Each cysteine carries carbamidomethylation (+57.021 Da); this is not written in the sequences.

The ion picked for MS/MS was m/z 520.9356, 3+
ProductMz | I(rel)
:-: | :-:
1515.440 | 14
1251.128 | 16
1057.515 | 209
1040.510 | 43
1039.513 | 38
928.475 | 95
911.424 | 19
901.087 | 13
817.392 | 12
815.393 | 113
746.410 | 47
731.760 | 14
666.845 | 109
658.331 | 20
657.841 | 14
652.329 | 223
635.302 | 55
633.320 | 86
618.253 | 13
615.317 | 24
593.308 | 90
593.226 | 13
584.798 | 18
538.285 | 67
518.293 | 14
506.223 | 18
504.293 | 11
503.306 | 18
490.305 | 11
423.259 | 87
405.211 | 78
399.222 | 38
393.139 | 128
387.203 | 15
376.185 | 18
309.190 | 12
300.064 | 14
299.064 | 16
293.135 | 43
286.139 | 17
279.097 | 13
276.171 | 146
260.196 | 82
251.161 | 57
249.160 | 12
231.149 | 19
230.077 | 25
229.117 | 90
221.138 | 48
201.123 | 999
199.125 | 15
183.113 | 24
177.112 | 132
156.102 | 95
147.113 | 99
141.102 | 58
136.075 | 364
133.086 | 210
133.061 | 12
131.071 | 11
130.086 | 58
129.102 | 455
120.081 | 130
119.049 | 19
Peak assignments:
m/z 201.123: a(2)
m/z 129.102: y(1)-H2O
m/z 136.075: imm(Y)
m/z 652.329: y(5)
m/z 1057.515: y(8)
m/z 276.171: internal FK
m/z 120.081: imm(F)
m/z 393.139: internal YND
m/z 815.393: y(6)
m/z 666.845: y(10)²⁺
m/z 147.113: y(1)
m/z 928.475: y(7)
m/z 229.117: b(2)
m/z 593.308: y(9)²⁺
m/z 423.259: y(3)
m/z 633.320: b(5)
m/z 260.196: y(2)
m/z 405.211: internal FKE
m/z 538.285: y(4)
m/z 130.086: y(1)-NH3
m/z 635.302: y(5)-NH3
m/z 746.410: b(6)
m/z 1040.510: y(8)-H2O iso1
m/z 1039.513: y(8)-H2O
m/z 230.077: internal ND
m/z 615.317: b(5)-H2O
m/z 658.331: y(10)-NH3²⁺
m/z 506.223: internal LYND
m/z 584.798: y(9)-NH3²⁺
m/z 376.185: b(3)
m/z 387.203: internal FKE-H2O
m/z 518.293: internal IFKE
m/z 657.841: y(10)-H2O²⁺
m/z 279.097: internal DY
Ranking: {"DIFKELYNDYLK": 0.99}
PTMs: none | Monoisotopic mass: 1559.7872 Da | Intensity explained: 80% | Backbone bonds with an ion: 10 of 11 | Measured neutral mass: 1559.785 Da

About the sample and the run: This one is from Homo sapiens. The peptides result from digestion with trypsin. The method of fragmentation was HCD.